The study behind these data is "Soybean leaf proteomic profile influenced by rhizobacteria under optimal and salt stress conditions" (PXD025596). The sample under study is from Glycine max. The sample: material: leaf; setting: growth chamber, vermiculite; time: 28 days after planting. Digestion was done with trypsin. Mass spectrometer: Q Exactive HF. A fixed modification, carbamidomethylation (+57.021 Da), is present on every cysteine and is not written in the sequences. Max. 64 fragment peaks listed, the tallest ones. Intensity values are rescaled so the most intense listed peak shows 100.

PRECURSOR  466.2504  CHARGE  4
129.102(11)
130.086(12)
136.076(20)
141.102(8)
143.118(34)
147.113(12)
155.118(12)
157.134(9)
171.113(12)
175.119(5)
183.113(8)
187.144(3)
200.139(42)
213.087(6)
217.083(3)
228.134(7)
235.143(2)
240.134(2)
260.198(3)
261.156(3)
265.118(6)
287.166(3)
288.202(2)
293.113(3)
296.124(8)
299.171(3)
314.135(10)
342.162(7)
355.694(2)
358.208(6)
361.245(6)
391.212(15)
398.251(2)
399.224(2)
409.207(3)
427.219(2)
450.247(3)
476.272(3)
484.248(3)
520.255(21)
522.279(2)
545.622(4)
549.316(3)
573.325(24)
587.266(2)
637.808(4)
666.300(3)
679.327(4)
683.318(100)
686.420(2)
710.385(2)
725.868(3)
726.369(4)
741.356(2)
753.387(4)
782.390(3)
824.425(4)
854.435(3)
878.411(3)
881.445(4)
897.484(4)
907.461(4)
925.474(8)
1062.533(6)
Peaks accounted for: 147.113 -> y1, 260.198 -> y2, 361.245 -> y3, 476.272 -> y4, 573.325 -> y5, 287.166 -> y5^2+, 710.385 -> y6, 355.694 -> y6^2+, 725.868 -> y13^2+, 484.248 -> y13^3+, 545.622 -> y15^3+, 228.134 -> b2, 299.171 -> b3, 129.102 -> y1-18, 130.086 -> y1-17, 200.139 -> a2, 296.124 -> int. PDT-18, 314.135 -> int. PDT, 398.251 -> int. AIGR, 427.219 -> int. PDTL, 726.369 -> y13^2+ M+1
Rank 1: NIAIGRPEEATHPDTLK - firm, 99%
Molecular formula: C80H132N24O27 | Error: +1.7 ppm | Explained intensity: 31% | Bonds covered: 9 of 16 | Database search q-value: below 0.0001 | Neutral mass: 1860.972 Da